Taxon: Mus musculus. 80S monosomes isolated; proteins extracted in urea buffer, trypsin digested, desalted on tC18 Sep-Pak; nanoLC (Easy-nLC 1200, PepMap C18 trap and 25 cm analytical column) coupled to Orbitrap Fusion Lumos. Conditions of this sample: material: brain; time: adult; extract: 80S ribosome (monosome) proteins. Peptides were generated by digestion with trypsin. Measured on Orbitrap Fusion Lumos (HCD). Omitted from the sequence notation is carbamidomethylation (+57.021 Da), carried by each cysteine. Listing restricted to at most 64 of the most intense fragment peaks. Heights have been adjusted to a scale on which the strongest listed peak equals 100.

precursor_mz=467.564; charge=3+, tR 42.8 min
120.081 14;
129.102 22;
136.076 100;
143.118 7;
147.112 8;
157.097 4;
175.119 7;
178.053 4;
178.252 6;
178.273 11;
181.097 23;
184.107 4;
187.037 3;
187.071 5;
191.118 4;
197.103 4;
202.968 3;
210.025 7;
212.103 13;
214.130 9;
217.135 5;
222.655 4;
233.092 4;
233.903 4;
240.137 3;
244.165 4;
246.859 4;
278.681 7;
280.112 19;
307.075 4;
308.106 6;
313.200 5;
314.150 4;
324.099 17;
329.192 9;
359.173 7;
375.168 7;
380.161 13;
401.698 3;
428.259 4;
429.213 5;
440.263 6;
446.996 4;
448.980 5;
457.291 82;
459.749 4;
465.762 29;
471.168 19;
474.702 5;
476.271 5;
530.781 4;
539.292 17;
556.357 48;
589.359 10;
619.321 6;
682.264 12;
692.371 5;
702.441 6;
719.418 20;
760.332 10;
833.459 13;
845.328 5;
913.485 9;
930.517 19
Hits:
1) YCFPNYVGRPK	99%
Modifications: only the fixed ones; Elemental formula: C65H93N17O16S; Measured neutral mass: 1399.670 Da; Residues the ladder does not order: Y1-C2, G8-R9
Peak identities: [(147.112, "y1"), (244.165, "y2"), (457.291, "y4"), (556.357, "y5"), (278.681, "y5^2"), (719.418, "y6"), (833.459, "y7"), (930.517, "y8"), (465.762, "y8^2"), (539.292, "y9^2"), (324.099, "b2"), (471.168, "b3"), (682.264, "b5"), (845.328, "b6"), (129.102, "y1-H2O"), (440.263, "y4-NH3"), (913.485, "y8-NH3"), (530.781, "y9-NH3^2"), (157.097, "internal VG"), (184.107, "internal PN-CO"), (212.103, "internal PN"), (214.130, "internal GR"), (280.112, "internal CF-CO"), (308.106, "internal CF"), (313.200, "internal VGR"), (359.173, "internal FPN"), (375.168, "internal PNY"), (120.081, "imm. F"), (136.076, "imm. Y")]